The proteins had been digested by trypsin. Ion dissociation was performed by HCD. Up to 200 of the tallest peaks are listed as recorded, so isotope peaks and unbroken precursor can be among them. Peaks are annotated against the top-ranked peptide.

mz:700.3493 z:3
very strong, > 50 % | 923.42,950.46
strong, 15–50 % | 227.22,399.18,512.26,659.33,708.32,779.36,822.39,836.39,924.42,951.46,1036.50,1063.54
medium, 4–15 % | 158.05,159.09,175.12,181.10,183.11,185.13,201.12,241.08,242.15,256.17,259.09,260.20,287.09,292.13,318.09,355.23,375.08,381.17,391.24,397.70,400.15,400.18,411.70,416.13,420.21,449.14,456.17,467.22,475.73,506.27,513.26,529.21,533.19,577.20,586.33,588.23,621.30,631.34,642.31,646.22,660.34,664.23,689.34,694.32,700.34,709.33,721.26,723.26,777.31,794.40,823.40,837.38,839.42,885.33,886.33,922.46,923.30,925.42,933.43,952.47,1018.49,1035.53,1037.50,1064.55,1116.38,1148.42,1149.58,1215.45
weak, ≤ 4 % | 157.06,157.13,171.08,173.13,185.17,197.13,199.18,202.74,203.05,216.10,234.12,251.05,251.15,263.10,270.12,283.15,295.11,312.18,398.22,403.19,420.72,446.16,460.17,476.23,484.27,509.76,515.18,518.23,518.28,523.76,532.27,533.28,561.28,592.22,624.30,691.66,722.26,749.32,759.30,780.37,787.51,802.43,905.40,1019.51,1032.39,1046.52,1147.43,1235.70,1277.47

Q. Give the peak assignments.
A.
ion	m/z
y2 +LK	260.20
y3 +M	391.24
y4 +D	506.27
y5 +D	621.30
y6 +S	708.32
y7 +A	779.36
y8 +G	836.39
y9 +S	923.42
y10 +L	1036.50
y11 +L	1149.58
b3 +NFH	399.18
b4 +I	512.26
b5 +F	659.33
b6 +Y	822.39
b6^2	411.70
b7 +Q	950.46
b7^2	475.73
b8 +L	1063.54
b8^2	532.27
y9-H2O	905.40
y10-H2O	1018.49
b3-H2O	381.17
b5-NH3	642.31
b6-NH3^2	403.19
b7-NH3	933.43
b7-NH3^2	467.22
b8-NH3	1046.52
b8-NH3^2	523.76
a2	234.12
a4	484.27
a5	631.34
a6	794.40
a7	922.46
internal LS-CO	173.13
internal LS-H2O	183.11
internal LS	201.12
internal SGA	216.10
internal QL	242.15
internal HI	251.15
internal YQ	292.13
internal SDD	318.09
internal QLL	355.23
internal FHI	398.22
internal SDDM	449.14
internal HIFY	561.28
b3 13C	400.18
b7^2 13C	476.23
b4 13C	513.26
b5 13C	660.34
y6 13C	709.33
y7 13C	780.37
b6 13C	823.40
y8 13C	837.38
y9 13C	924.42
y9 13C2	925.42
b7 13C	951.46
b7 13C2	952.47
y10 13C	1037.50
b8 13C	1064.55

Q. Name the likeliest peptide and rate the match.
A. NFHIFYQLLSGASDDMLK, 99%

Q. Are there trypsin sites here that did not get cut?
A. There are none.

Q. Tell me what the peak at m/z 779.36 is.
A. The ion y7 gives the peak at m/z 779.36; it corresponds to the last 7 residues (ASDDMLK), charge 1+.

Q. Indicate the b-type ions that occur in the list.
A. b3, b4, b5, b6, b7 and b8.

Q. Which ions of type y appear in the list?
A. y2, y3, y4, y5, y6, y7, y8, y9, y10 and y11.